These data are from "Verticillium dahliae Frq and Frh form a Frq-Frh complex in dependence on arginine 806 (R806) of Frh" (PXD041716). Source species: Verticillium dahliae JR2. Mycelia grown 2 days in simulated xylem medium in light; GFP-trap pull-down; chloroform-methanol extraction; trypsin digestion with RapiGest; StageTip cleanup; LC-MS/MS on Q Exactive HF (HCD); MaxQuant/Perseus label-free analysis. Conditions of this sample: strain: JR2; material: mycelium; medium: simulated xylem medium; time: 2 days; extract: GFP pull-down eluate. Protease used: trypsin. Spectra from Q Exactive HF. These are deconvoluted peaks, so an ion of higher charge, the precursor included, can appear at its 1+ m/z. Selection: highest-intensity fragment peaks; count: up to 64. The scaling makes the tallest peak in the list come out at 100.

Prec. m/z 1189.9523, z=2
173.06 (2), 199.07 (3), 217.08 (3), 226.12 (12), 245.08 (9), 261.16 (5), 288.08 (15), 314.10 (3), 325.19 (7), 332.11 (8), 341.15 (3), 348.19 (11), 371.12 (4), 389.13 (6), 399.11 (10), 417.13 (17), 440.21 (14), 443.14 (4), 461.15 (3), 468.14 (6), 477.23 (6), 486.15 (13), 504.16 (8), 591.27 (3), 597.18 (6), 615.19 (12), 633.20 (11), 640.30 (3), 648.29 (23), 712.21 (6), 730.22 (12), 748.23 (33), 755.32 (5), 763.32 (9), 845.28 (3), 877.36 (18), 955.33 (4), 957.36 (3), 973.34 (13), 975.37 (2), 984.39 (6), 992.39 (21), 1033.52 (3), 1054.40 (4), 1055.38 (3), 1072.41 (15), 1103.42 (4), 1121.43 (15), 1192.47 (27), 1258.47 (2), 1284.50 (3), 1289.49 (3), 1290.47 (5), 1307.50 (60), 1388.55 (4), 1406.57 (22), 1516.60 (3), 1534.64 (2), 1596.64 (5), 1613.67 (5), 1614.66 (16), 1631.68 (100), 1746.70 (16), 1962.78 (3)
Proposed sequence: N[Deamidated]GDESEDPQVDAEDNDGNESNK
How sure: confident, 99%
Alternatives: n/a
Calculated mass: 2377.8902 Da; Precursor error: -0.1 ppm; Explained intensity: 93%; Backbone bonds with an ion: 19 of 21; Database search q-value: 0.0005; Precursor neutral mass: 2377.890 Da
Explained peaks: b(2) (173.06), ES-H2O internal (199.07), ES internal (217.08), PQ internal (226.12), DE internal (245.08), y(2) (261.16), b(3) (288.08), DES-H2O internal (314.10), PQV internal (325.19), DES internal (332.11), DPQ internal (341.15), y(3) (348.19), a(4) (389.13), b(4)-H2O (399.11), b(4) (417.13), DPQV internal (440.21), DESE internal (461.15), y(4) (477.23), b(5)-H2O (486.15), b(5) (504.16), y(5) (591.27), b(6)-H2O (615.19), b(6) (633.20), PQVDAE internal (640.30), y(6) (648.29), b(7)-H2O (730.22), b(7) (748.23), y(7) (763.32), b(8) (845.28), y(8) (877.36), b(9)-H2O (955.33), b(9) (973.34), y(9)-NH3 (975.37), y(9) (992.39), b(10)-H2O (1054.40), b(10)-NH3 (1055.38), b(10) (1072.41), y(10)-H2O (1103.42), y(10) (1121.43), y(11) (1192.47), b(12) (1258.47), y(12)-H2O (1289.49), y(12)-NH3 (1290.47), y(12) (1307.50), y(13)-H2O (1388.55), y(13) (1406.57), y(14)-H2O (1516.60), y(15)-H2O (1613.67), y(15)-NH3 (1614.66), y(15) (1631.68), y(16) (1746.70), y(18) (1962.78)